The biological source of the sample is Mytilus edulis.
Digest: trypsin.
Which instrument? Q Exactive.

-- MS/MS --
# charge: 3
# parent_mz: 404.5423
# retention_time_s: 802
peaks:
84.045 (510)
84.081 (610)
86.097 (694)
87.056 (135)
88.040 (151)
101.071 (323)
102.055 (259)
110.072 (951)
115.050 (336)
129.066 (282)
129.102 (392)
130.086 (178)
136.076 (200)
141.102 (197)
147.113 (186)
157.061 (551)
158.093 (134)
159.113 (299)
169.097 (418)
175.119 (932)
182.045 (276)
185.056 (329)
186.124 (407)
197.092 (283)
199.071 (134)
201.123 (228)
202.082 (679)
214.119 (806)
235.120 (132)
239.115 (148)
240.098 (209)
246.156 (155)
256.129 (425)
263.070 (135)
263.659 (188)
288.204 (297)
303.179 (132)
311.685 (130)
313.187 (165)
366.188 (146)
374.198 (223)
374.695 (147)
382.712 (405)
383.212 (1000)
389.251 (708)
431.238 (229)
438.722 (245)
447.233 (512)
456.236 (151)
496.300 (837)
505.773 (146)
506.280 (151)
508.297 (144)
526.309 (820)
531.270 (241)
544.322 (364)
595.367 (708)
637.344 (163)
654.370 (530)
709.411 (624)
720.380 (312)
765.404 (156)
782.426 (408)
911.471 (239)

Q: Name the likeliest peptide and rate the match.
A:
#1 SNVEQQHTLR 99%

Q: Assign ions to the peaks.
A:
| m/z | ion |
|---|---|
| 84.045 | E-H2O immonium |
| 86.097 | L/I immonium |
| 87.056 | N immonium |
| 101.071 | Q immonium |
| 102.055 | E immonium |
| 110.072 | H immonium |
| 158.093 | y1-NH3+ |
| 175.119 | y1+ |
| 185.056 | b2-NH3+ |
| 186.124 | y3-H2O++ |
| 202.082 | b2+ |
| 263.659 | y4++ |
| 288.204 | y2+ |
| 382.712 | y6-H2O++ |
| 389.251 | y3+ |
| 447.233 | y7-H2O++ |
| 456.236 | y7++ |
| 505.773 | y8++ |
| 508.297 | y4-H2O+ |
| 526.309 | y4+ |
| 637.344 | y5-NH3+ |
| 654.370 | y5+ |
| 765.404 | y6-NH3+ |
| 782.426 | y6+ |
| 911.471 | y7+ |